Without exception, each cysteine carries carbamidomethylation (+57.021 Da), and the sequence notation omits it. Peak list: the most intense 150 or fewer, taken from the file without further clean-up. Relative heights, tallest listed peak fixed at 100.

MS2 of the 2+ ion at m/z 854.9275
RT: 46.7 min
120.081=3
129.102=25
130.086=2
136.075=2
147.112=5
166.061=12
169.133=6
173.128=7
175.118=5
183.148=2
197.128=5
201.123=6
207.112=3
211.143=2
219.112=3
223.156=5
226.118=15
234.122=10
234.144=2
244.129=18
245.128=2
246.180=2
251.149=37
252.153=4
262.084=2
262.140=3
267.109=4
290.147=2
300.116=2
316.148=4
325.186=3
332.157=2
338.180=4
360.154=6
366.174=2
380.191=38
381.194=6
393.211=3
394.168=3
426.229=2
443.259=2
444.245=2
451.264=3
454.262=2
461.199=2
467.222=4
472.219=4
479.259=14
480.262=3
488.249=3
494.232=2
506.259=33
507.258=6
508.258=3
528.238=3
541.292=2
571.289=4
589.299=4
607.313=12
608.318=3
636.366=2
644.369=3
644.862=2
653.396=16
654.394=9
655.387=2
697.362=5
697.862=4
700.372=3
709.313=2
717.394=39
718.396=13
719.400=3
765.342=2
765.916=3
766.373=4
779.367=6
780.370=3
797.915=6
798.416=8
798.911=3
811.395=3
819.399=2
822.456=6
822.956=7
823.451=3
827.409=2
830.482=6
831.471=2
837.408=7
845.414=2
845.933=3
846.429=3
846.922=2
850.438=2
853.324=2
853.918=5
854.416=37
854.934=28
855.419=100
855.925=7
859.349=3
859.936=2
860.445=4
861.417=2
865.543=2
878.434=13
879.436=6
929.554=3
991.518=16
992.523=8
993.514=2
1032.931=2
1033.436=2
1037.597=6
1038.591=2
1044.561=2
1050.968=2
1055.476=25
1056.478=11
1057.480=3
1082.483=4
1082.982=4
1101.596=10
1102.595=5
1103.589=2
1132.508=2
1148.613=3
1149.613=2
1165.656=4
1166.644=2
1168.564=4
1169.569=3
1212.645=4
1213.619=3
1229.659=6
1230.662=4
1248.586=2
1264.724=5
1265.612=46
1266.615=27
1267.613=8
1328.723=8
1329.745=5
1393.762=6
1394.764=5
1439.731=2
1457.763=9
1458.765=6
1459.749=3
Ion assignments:
136.08	imm. Y
173.13	a2
175.12	y1
201.12	b2
316.15	b3
338.18	y2
426.23	b4-18
444.25	b4
467.22	y3
528.24	y8^2
541.29	b5
636.37	b6-18
697.36	y11^2
697.86	y11^2+i
845.93	prec-18^2
846.43	prec-18^2+i
859.35	y6
1055.48	y8
1056.48	y8+i
1057.48	y8+2i
1168.56	y9
1169.57	y9+i
1248.59	y10-17
1265.61	y10
1266.62	y10+i
1267.61	y10+2i
Candidates, best first:
* SLDKPLPVYNDEYR 99%
PTMs: none
Chemical formula: C77H117N19O25
Calculated monoisotopic mass: 1707.8468 Da
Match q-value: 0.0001
Source protein: La protein homolog (100121050, A0A7M7IYU5)
Taxon: Nasonia vitripennis
Residues the ladder does not order: S1-L2, P7-V8, Y9-D11

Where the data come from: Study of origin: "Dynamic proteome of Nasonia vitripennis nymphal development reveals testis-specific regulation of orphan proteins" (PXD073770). The sample comes from Nasonia vitripennis. The proteins were cleaved with trypsin. The instrument in this experiment was Q Exactive HF.